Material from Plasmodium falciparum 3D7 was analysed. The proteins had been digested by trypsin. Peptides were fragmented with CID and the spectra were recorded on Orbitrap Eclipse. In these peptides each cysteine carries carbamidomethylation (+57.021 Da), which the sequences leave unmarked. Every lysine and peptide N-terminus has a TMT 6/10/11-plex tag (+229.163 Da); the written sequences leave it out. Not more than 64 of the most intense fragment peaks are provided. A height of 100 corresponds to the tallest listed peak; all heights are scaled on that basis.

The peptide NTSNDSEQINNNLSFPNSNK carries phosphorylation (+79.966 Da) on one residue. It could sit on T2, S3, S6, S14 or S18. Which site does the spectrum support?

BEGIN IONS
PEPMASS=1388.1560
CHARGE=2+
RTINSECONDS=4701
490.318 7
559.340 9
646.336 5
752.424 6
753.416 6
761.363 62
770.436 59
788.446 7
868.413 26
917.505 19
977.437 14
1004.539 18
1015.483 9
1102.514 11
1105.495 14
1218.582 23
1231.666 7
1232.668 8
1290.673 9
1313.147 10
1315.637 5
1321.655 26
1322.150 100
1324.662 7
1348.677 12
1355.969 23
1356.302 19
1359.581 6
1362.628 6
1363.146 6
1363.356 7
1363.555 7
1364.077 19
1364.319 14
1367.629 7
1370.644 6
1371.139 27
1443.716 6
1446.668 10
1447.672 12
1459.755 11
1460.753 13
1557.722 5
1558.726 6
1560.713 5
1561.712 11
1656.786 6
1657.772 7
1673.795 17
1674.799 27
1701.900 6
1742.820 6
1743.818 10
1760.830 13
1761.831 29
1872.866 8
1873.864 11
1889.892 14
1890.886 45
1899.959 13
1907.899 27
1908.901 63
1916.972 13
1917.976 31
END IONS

The modified residue is S18: NTSNDSEQINNNLSFPNS(ph)NK. With the modification on S18 there is a fit to y(5) at 868.413, b(14) at 1760.830 and b(15) at 1907.899; with it on S14 there is not. For y(5) at 868.413, b(9) at 1218.582 and b(15) at 1907.899, S18 gives a match and placement on S6 gives none. A fit to b(5) at 761.363, y(5) at 868.413 and b(15) at 1907.899 is obtained with S18 and not with S3.

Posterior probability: 0.99
Assigned peaks: {"b(5)": 761.36, "y(5)-98": 770.44, "b(13) 13C": 1674.80, "b(15)": 1907.90, "y(5)": 868.41, "b(9)": 1218.58, "y(6)-98": 917.51, "y(7)-98": 1004.54, "b(13)": 1673.80, "b(15)-18": 1889.89, "b(7)": 977.44, "b(8)": 1105.50, "b(14)": 1760.83, "y(15)-98": 1916.97, "y(11)-98 13C": 1460.75, "b(11) 13C": 1447.67, "y(11)-98": 1459.76, "y(7)": 1102.51, "b(11)": 1446.67, "b(14)-18 13C": 1743.82, "y(3)-98": 559.34, "y(6)": 1015.48, "y(9)-98 13C": 1232.67, "y(2)": 490.32, "y(9)-98": 1231.67, "y(11) 13C": 1558.73, "b(14)-18": 1742.82, "b(4)": 646.34, "b(12)": 1560.71, "y(11)": 1557.72}